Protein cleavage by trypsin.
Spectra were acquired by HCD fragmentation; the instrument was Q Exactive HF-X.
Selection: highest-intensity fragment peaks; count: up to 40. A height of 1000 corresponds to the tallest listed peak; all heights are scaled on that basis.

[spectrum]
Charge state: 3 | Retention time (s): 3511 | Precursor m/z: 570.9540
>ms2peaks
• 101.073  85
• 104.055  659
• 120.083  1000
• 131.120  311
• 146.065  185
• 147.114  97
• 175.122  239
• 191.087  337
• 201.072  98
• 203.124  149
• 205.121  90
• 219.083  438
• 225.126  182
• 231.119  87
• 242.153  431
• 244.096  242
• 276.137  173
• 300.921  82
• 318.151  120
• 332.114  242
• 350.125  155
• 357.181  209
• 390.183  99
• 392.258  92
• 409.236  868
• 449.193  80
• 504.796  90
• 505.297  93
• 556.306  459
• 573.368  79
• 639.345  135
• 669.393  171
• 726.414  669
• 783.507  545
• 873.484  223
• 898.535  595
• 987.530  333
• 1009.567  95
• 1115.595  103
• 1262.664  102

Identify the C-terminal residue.
R = arginine.

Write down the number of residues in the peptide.
The peptide is 14 residues long.

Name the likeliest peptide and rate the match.
* MSMVFQNFGLFPHR (prob. 0.99)

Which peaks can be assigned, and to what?
imm(Q) 101.073, imm(M) 104.055, imm(F) 120.083, y1 175.122, a2 191.087, b2-H2O 201.072, internal-MV-CO 203.124, y3 2+ 205.121, b2 219.083, internal-MV 231.119, internal-FQ 276.137, internal-SMV 318.151, b3-H2O 332.114, b3 350.125, internal-FQN 390.183, y3 409.236, b4 449.193, y4 556.306, y5 669.393, y6 726.414, y7 873.484, y8 987.530, y9 1115.595, y10 1262.664
Probable co-eluting peptide: IQDPLAELIK, charge 2, m/z 570.34; its peaks: y1 147.114, b2 242.153, b3 357.181, y5 573.368, y7 783.507, y8 898.535